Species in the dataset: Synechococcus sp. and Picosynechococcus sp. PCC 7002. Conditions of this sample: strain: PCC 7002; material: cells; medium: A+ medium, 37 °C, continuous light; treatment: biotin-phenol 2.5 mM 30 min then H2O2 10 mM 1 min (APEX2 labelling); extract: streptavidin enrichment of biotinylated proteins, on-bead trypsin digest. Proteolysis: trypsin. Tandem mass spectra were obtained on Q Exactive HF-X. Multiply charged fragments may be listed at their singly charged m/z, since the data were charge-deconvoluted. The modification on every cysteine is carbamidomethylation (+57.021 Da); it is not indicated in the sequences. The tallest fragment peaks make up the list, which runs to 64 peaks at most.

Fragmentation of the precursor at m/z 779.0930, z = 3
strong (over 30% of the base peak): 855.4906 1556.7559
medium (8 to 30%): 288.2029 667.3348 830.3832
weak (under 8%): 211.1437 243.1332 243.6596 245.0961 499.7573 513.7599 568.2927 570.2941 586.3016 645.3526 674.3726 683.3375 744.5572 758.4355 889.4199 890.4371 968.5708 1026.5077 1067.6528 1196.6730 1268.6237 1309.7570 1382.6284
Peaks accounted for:
855.4906: y7
830.3832: b7
288.2029: y2
1309.7570: y11
586.3016: b5
968.5708: y8
245.0961: PM(ox) internal
1268.6237: b11
645.3526: y5
211.1437: LP internal
243.1332: LE internal
570.2941: b10++
683.3375: b6
1196.6730: y10
1067.6528: y9
513.7599: b9++
1026.5077: b9
758.4355: y6
568.2927: b5-H2O
Best candidate: YVSHVPM(ox)PVLEVLPLIEDIR
Confidence: high, 99%
Precursor error: -3.7 ppm | Matched intensity: 52% | Bond coverage: 11 of 19 | Protein: Light-independent protochlorophyllide reductase iron-sulfur ATP-binding protein (chlL, Q53450) | Observed mass: 2334.257 Da